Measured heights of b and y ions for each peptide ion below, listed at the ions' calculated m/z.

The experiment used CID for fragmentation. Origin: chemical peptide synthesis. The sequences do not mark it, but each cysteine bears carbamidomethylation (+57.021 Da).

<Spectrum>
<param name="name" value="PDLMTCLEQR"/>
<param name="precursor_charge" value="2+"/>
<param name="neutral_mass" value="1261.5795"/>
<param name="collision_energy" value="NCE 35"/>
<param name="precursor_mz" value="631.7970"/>
<mz>213.087 303.178 326.171 353.171 403.695 432.220 457.212 469.215 525.757 545.304 558.259 583.271 705.335 718.290 806.383 831.374 937.423 960.417 1050.507 1088.475 1165.534</mz>
<intensity>0.22 0.17 0.39 0.01 0.01 0.17 0.14 0.01 0.03 0.16 0.08 0.01 0.40 0.04 1.00 0.07 0.49 0.11 0.33 0.04 0.11</intensity>
<annotation>"b2" "y2" "b3" "y5++" "y6++" "y3" "b4" "y7++" "y8++" "y4" "b5" "y9++" "y5" "b6" "y6" "b7" "y7" "b8" "y8" "b9" "y9"</annotation>
</Spectrum>

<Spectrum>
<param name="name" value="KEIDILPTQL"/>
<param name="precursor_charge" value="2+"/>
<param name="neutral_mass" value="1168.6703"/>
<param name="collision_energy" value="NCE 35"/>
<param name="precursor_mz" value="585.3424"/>
<mz>258.145 260.160 300.174 356.716 361.208 371.229 405.242 455.766 458.261 486.256 519.795 571.345 599.340 684.429 712.424 799.456 809.477 910.524 912.540 1038.583 1041.583</mz>
<intensity>0.01 0.04 0.01 0.01 0.01 0.05 0.01 0.03 0.83 0.02 0.19 0.49 0.51 0.02 1.00 0.02 0.01 0.06 0.01 0.04 0.01</intensity>
<annotation>"b2" "y2" "b5++" "b6++" "y3" "b3" "b7++" "b8++" "y4" "b4" "b9++" "y5" "b5" "y6" "b6" "y7" "b7" "b8" "y8" "b9" "y9"</annotation>
</Spectrum>

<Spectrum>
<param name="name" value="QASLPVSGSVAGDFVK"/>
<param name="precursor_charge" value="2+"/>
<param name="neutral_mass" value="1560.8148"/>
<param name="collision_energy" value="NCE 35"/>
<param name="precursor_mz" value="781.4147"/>
<mz>246.181 287.135 393.250 400.219 411.721 440.232 483.748 497.272 508.277 533.282 565.298 581.809 596.340 636.335 638.351 681.867 683.372 717.385 735.404 740.394 822.436 827.426 879.457 926.494 966.489 997.531 1054.553 1065.557 1162.610 1169.580 1275.694 1316.648 1362.726 1415.717 1433.763</mz>
<intensity>0.01 0.02 0.04 0.10 0.01 0.01 0.01 0.01 0.01 0.01 0.08 0.39 0.02 0.10 0.06 0.01 0.03 0.01 0.04 0.01 0.04 0.01 0.14 0.01 0.32 0.01 0.01 0.04 1.00 0.02 0.05 0.01 0.09 0.02 0.01</intensity>
<annotation>"y2" "b3" "y3" "b4" "y8++" "y9++" "y10++" "b5" "y4" "y11++" "y5" "y12++" "b6" "y6" "y13++" "y14++" "b7" "y15++" "y7" "b8" "y8" "b9" "y9" "b10" "y10" "b11" "b12" "y11" "y12" "b13" "y13" "b14" "y14" "b15" "y15"</annotation>
</Spectrum>

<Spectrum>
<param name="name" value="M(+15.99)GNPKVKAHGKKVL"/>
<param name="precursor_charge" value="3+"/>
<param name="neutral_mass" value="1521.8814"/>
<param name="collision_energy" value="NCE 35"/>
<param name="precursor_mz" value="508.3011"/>
<mz>205.064 231.170 272.631 319.107 341.224 359.265 376.742 386.213 421.731 440.790 487.360 490.261 490.324 544.255 544.382 554.372 582.819 602.898 643.323 646.866 659.919 681.441 688.430 696.401 752.478 771.418 842.455 880.573</mz>
<intensity>0.02 0.01 0.01 0.02 0.08 0.03 0.06 0.01 0.02 0.06 1.00 0.18 0.18 0.04 0.04 0.01 0.02 0.22 0.02 0.13 0.03 0.02 0.02 0.09 0.02 0.03 0.02 0.01</intensity>
<annotation>"b2" "y2" "b5++" "b3" "y6++" "y3" "y7++" "b7++" "b8++" "y8++" "y4" "b9++" "y9++" "b5" "y5" "y10++" "b11++" "y11++" "b6" "b12++" "y12++" "y6" "y13++" "b13++" "y7" "b7" "b8" "y8"</annotation>
</Spectrum>